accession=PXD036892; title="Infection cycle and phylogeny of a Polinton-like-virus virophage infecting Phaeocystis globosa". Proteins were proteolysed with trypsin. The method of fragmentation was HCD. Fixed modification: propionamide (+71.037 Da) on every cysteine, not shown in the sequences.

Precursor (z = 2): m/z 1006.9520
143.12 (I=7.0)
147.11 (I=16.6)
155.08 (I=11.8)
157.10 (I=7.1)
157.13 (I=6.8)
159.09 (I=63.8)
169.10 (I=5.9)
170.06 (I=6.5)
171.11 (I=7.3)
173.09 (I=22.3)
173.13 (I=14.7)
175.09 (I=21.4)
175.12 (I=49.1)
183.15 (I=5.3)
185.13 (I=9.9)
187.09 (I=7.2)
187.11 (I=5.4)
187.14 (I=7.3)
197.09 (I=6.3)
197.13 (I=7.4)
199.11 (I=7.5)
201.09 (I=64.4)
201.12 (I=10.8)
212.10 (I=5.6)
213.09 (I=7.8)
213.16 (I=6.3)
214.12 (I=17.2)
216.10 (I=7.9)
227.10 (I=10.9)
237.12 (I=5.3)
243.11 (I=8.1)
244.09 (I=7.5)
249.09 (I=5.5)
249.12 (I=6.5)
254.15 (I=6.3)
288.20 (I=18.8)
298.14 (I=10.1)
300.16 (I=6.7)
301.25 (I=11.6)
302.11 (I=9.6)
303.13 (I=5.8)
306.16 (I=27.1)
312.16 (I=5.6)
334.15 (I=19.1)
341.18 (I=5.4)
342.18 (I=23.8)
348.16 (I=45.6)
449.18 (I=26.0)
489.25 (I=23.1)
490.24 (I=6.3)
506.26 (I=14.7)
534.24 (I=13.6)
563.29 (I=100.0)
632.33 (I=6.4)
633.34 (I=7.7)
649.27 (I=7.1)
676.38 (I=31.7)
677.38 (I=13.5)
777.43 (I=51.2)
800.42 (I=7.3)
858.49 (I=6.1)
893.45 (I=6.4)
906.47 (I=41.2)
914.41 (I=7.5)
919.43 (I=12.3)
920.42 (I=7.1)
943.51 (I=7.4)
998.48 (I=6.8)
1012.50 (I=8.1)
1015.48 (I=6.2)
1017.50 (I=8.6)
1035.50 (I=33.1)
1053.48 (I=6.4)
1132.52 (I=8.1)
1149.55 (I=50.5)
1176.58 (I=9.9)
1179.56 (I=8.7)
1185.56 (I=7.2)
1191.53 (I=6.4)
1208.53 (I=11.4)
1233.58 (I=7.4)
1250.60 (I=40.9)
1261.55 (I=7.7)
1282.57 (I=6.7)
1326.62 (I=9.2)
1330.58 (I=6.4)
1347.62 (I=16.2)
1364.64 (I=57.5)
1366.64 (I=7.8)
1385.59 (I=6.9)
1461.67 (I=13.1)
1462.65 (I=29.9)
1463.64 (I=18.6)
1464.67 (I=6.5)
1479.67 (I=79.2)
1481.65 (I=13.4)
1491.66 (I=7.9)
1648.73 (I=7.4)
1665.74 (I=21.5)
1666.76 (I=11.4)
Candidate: AEFWDNTNEETIGW[Dioxidation]LR
Assignment confidence: fairly confident
Modifications: dioxidation on W14; Precursor error: -0.9 ppm; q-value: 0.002; Order taken from the database: A1-E2, G13-W14
Ions assigned: int. IG-CO 143.12, Imm-W 159.09, int. IG 171.11, a2 173.09, y1 175.12, b2 201.09, int. NT 216.10, int. NE 244.09, y2 288.20, int. WD 302.11, int. FW-CO 306.16, int. FW 334.15, b3 348.16, int. FWD 449.18, y3-NH3 489.25, b4 534.24, y4 563.29, b5 649.27, y5 676.38, y6 777.43, y7 906.47, y8-H2O 1017.50, y8 1035.50, y9-NH3 1132.52, y9 1149.55, y10-NH3 1233.58, y10 1250.60, y11-NH3 1347.62, y11 1364.64, y12-H2O 1461.67, y12-NH3 1462.65, y12 1479.67, y13-NH3 1648.73, y13 1665.74